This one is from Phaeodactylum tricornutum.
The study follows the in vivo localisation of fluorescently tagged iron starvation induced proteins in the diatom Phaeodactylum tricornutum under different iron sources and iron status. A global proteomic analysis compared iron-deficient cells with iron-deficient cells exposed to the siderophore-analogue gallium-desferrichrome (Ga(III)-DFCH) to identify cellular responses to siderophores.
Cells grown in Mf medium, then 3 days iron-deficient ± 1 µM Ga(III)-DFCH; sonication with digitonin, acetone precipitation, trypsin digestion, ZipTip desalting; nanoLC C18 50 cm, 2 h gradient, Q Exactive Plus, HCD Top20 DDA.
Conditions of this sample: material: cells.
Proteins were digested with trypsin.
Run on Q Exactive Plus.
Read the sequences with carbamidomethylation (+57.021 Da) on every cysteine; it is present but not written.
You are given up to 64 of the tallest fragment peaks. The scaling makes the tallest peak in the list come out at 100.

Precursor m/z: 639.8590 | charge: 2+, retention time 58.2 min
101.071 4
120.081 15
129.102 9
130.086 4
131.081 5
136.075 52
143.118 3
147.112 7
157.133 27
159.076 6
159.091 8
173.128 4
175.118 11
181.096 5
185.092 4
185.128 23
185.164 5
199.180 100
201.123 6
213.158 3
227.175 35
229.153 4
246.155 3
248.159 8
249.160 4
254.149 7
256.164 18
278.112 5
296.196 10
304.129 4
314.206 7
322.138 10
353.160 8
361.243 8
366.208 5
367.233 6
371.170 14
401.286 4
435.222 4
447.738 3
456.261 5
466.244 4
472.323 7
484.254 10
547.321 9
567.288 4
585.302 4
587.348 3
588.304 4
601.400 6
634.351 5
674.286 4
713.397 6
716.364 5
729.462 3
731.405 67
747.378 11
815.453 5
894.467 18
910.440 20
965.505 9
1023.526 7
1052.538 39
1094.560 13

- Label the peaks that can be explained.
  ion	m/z
y1 +K	147.112
y2 +T	248.159
y3 +L	361.243
y4 +W	547.321
y5 +S	634.351
y6 +P	731.405
y6++	366.208
y7 +Y	894.467
y7++	447.738
y8 +A	965.505
y9 +S	1052.538
b2 +LL	227.175
b3 +S	314.206
y1-H2O	129.102
y1-NH3	130.086
y6-H2O	713.397
b3-H2O	296.196
b4-H2O	367.233
a2	199.180
int SA-CO	131.081
int SA	159.076
int LS-CO	173.128
int PS	185.092
int LS	201.123
int SAY-H2O	304.129
int SAY	322.138
int PSW-H2O	353.160
int PSW	371.170
int LSAY	435.222
int PSWL	484.254
int PSWLT	585.302
imm. Y	136.075
imm. W	159.091

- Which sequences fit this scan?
  LLSAYPSWLTK (confidence 0.99)

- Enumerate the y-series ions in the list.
  y1, y2, y3, y4, y5, y6, y7, y8 and y9.

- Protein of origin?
  Uncharacterized protein (PTTT1_LOCUS22232, A0A8J9X4N8), residues 120 to 130.

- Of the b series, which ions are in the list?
  b2 and b3.